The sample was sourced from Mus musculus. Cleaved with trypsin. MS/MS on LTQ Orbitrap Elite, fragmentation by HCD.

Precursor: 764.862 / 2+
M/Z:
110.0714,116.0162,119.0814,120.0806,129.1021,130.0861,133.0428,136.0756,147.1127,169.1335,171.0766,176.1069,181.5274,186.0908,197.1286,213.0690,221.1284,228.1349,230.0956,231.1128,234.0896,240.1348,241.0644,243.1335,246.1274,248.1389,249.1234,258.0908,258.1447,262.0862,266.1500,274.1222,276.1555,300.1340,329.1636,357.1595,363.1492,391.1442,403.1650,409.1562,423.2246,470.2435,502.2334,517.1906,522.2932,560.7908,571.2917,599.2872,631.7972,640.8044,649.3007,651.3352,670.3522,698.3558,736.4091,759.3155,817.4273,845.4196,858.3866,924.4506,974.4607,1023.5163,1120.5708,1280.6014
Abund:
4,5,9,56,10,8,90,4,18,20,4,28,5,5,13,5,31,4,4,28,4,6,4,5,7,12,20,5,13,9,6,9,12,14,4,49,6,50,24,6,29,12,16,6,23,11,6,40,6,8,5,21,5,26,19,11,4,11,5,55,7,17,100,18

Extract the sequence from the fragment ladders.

Given a precursor m/z of 764.862 and a charge of 2+, the neutral mass equals 1527.709 Da.

In the y series, reading runs from the C-terminus and begins at water plus a proton (19.018):
y1 147.1127: +128.0949 = K
y2 276.1555: +129.0428 = E
y3 423.2246: +147.0691 = F
y4 522.2932: +99.0686 = V
y5 651.3352: +129.0420 = E
y7 924.4506: +273.1154 = perhaps C(+57.02) + L/I, or S + W (order unknown)
y8 1023.5163: +99.0657 = V
y9 1120.5708: +97.0545 = P
y10 1280.6014: +160.0306 = C(+57.02)
Going from the last y ion to the whole peptide (MH+): 248.12 = perhaps F + T (order unknown)

Starting from a proton (1.007), the b series reads from the N-terminus:
b2 249.1234: +248.1161 = perhaps F + T (order unknown)
b3 409.1562: +160.0328 = C(+57.02)

These steps get as far as {248.1161}C[Carbamidomethyl]PV{273.1154}EVFEK, leaving the gaps open.

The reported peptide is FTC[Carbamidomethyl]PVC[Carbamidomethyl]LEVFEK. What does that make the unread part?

248.1161 Da is FT, whose residues add up to 248.116.
273.1154 Da is C[Carbamidomethyl]L, whose residues add up to 273.115.
Total: 1527.710 Da calculated, 1527.709 Da from the precursor.

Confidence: near certain
Labelled peaks: 120.0806 (imm F), 129.1021 (y1-H2O), 130.0861 (y1-NH3), 133.0428 (imm C(cam)), 147.1127 (y1), 169.1335 (int. PV-CO), 197.1286 (int. PV), 221.1284 (a2), 230.0956 (int. C[Carbamidomethyl]P-CO), 231.1128 (b2-H2O), 234.0896 (int. TC[Carbamidomethyl]-CO), 243.1335 (int. LE), 246.1274 (int. C[Carbamidomethyl]L-CO), 249.1234 (b2), 258.0908 (int. C[Carbamidomethyl]P), 258.1447 (y2-H2O), 262.0862 (int. TC[Carbamidomethyl]), 274.1222 (int. C[Carbamidomethyl]L), 276.1555 (y2), 357.1595 (int. C[Carbamidomethyl]PV), 391.1442 (b3-H2O), 403.1650 (int. C[Carbamidomethyl]LE), 409.1562 (b3), 423.2246 (y3), 470.2435 (int. PVC[Carbamidomethyl]L), 502.2334 (int. VC[Carbamidomethyl]LE), 517.1906 (int. C[Carbamidomethyl]PVC[Carbamidomethyl]), 522.2932 (y4), 560.7908 (y9 2+), 599.2872 (int. PVC[Carbamidomethyl]LE), 631.7972 (y10-H2O 2+), 640.8044 (y10 2+), 651.3352 (y5), 698.3558 (int. PVC[Carbamidomethyl]LEV), 924.4506 (y7), 1023.5163 (y8), 1120.5708 (y9), 1280.6014 (y10)